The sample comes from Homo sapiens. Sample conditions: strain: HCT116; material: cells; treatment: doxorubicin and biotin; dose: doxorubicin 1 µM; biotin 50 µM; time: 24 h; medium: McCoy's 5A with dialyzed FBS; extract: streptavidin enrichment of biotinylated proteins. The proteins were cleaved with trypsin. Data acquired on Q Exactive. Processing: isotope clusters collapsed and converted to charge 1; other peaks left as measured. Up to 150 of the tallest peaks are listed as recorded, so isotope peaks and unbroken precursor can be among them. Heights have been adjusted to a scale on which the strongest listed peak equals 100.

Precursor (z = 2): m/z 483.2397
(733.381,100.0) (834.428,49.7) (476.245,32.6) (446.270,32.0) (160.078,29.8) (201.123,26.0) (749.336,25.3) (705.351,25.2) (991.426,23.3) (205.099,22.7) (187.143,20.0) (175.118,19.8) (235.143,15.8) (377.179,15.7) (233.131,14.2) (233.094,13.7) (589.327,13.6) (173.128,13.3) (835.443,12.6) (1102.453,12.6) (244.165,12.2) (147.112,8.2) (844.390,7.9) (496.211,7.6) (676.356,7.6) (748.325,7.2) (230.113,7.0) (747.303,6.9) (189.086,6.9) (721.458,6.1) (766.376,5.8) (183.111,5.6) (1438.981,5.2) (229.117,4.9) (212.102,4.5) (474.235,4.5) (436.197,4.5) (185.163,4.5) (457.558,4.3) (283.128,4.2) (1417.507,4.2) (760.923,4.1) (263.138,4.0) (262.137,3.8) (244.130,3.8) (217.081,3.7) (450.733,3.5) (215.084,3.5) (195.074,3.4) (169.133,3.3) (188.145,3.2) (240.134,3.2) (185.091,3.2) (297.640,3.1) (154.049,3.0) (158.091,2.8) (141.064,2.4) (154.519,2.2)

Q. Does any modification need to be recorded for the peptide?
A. No reportable modification.

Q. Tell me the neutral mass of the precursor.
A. Take the m/z, subtract 1.00728, multiply what remains by 2, and you get 964.465 Da.

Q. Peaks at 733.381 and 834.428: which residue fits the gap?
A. The peaks are 101.047 apart, matching threonine (T) with residue mass 101.048.

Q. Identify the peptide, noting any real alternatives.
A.
#1 MTGSLVSDR: 99%

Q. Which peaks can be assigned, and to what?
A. 158.091 [y1-NH3]; 173.128 [int SL-CO]; 175.118 [y1]; 183.111 [int SL-H2O]; 201.123 [int SL]; 205.099 [a2]; 215.084 [b2-H2O]; 230.113 [y4-NH3^2+]; 233.094 [b2]; 377.179 [y3]; 474.235 [parent-H2O^2+]; 476.245 [y4]; 589.327 [y5]; 676.356 [y6]; 733.381 [y7]; 834.428 [y8]